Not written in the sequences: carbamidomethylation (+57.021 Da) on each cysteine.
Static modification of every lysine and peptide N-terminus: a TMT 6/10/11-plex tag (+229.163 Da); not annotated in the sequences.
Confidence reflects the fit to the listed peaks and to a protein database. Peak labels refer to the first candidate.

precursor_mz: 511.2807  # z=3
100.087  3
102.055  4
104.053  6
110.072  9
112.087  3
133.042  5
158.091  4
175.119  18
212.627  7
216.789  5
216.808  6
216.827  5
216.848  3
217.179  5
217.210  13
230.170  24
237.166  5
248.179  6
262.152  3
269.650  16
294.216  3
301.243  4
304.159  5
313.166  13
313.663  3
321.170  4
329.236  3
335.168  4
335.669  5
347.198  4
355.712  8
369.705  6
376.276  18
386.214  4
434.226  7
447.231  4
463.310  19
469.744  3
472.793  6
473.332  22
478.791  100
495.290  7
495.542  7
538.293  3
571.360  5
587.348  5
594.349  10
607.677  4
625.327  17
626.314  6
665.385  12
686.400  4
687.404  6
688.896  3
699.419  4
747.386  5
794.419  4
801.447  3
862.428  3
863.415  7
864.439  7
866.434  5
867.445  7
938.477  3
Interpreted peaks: {"imm. E": 102.055, "imm. M": 104.053, "imm. H": 110.072, "b2^2": 212.627, "cleaved tag": 230.170, "b4-H2O^2": 304.159, "b4^2": 313.166, "b5^2": 369.705, "y1": 376.276, "b6^2": 434.226, "y2": 463.310, "b7^2": 469.744, "y3": 594.349, "b4": 625.327, "y4": 665.385, "y5": 794.419, "b6": 867.445, "b7": 938.477}
Sequence: HGSNLEAMSK
How sure: 0.99
Molecular formula: C59[13C]8H112N16[15N]2O20S
Calculated mass: 1530.8230 Da
Precursor mass error: -1.8 ppm
Backbone bonds with an ion: 7 of 9
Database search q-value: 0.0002
Stretches of unproven order: H1-G2, S3-N4

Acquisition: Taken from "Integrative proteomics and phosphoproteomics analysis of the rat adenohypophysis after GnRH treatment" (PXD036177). organism=Rattus norvegicus. The digest was prepared with trypsin. MS instrument: Q Exactive HF | fragmentation: HCD.